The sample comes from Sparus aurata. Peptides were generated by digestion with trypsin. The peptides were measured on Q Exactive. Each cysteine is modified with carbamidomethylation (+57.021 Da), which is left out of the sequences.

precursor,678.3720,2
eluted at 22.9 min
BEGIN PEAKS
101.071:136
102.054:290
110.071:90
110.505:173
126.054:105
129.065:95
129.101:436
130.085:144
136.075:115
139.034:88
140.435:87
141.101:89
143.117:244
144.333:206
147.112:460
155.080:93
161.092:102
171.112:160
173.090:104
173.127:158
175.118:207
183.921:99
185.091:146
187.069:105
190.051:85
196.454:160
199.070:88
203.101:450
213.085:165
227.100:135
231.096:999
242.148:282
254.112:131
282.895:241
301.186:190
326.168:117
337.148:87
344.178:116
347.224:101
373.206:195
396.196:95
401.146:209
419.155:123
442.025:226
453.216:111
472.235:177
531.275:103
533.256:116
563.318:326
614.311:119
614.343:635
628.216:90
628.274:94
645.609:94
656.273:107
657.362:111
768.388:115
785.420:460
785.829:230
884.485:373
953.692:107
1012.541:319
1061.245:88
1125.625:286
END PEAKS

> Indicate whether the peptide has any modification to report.
Modifications to report: none.

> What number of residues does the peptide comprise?
Length: 11 residues.

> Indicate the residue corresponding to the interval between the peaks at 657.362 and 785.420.
Gap 128.058: glutamine (Q), residue mass 128.059.

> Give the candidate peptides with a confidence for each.
TELQVQQRPEK (0.90)

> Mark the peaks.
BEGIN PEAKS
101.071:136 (Imm-Q)
102.054:290 (Imm-E)
110.071:90 (unassigned)
110.505:173 (unassigned)
126.054:105 (unassigned)
129.065:95 (unassigned)
129.101:436 (y1-H2O)
130.085:144 (y1-NH3)
136.075:115 (unassigned)
139.034:88 (unassigned)
140.435:87 (unassigned)
141.101:89 (unassigned)
143.117:244 (unassigned)
144.333:206 (unassigned)
147.112:460 (y1)
155.080:93 (unassigned)
161.092:102 (unassigned)
171.112:160 (unassigned)
173.090:104 (unassigned)
173.127:158 (unassigned)
175.118:207 (unassigned)
183.921:99 (unassigned)
185.091:146 (unassigned)
187.069:105 (unassigned)
190.051:85 (unassigned)
196.454:160 (unassigned)
199.070:88 (unassigned)
203.101:450 (a2)
213.085:165 (b2-H2O)
227.100:135 (unassigned)
231.096:999 (b2)
242.148:282 (unassigned)
254.112:131 (unassigned)
282.895:241 (unassigned)
301.186:190 (unassigned)
326.168:117 (b3-H2O)
337.148:87 (unassigned)
344.178:116 (b3)
347.224:101 (unassigned)
373.206:195 (y3)
396.196:95 (unassigned)
401.146:209 (unassigned)
419.155:123 (unassigned)
442.025:226 (unassigned)
453.216:111 (unassigned)
472.235:177 (b4)
531.275:103 (unassigned)
533.256:116 (unassigned)
563.318:326 (y9 2+)
614.311:119 (unassigned)
614.343:635 (unassigned)
628.216:90 (unassigned)
628.274:94 (unassigned)
645.609:94 (unassigned)
656.273:107 (unassigned)
657.362:111 (y5)
768.388:115 (y6-NH3)
785.420:460 (y6)
785.829:230 (unassigned)
884.485:373 (y7)
953.692:107 (unassigned)
1012.541:319 (y8)
1061.245:88 (unassigned)
1125.625:286 (y9)
END PEAKS

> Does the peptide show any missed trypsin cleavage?
Count: 0.

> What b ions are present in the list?
b2, b3 and b4.

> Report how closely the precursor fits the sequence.
With a calculated m/z of 678.3675, the error comes to +6.6 ppm.